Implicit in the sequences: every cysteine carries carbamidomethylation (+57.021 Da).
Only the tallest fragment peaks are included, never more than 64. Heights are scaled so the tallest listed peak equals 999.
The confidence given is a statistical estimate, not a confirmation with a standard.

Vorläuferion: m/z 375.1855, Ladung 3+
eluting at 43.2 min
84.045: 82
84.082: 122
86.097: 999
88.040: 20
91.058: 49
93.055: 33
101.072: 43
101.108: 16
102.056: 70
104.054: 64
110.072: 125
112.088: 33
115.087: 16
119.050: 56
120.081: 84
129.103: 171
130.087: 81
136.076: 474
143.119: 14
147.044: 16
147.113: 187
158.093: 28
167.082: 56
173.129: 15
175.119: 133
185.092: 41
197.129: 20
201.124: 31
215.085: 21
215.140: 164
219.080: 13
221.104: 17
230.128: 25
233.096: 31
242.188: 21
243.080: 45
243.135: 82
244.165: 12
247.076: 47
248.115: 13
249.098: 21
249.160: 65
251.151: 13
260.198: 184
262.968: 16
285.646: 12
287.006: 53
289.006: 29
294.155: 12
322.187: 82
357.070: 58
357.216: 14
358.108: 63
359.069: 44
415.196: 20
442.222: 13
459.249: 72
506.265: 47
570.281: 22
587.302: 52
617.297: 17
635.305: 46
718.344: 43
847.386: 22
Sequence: YIEMQHFR
Match confidence: confident, 99%
Theoretical neutral mass: 1122.5280 Da; Mass error: +5.9 ppm; Backbone bonds with an ion: 6 of 7; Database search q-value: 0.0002; Protein's organism: Homo sapiens; Precursor neutral mass: 1122.535 Da; Residues the ladder does not order: Y1-I2
Peaks accounted for:
E-H2O immonium: 84.045
L/I immonium: 86.097
Q immonium: 101.072
E immonium: 102.056
M immonium: 104.054
H immonium: 110.072
R-NH3 immonium: 112.088
F immonium: 120.081
Y immonium: 136.076
y1-NH3+: 158.093
y1+: 175.119
int IE-CO: 215.140
y3++: 230.128
int IE: 243.135
a2+: 249.160
y4-NH3++: 285.646
y4++: 294.155
y2+: 322.187
y6-H2O++: 415.196
y3-NH3+: 442.222
y3+: 459.249
y4-NH3+: 570.281
y4+: 587.302
y5+: 718.344
y6+: 847.386

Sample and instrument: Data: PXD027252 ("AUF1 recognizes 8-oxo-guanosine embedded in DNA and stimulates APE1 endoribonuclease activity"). Organism: Homo sapiens. The sample: treatment: bait: dsDNA with 8-oxo-riboG. Enzyme used for proteolysis: trypsin. The fragmentation method was HCD, and the measurements were made on Q Exactive.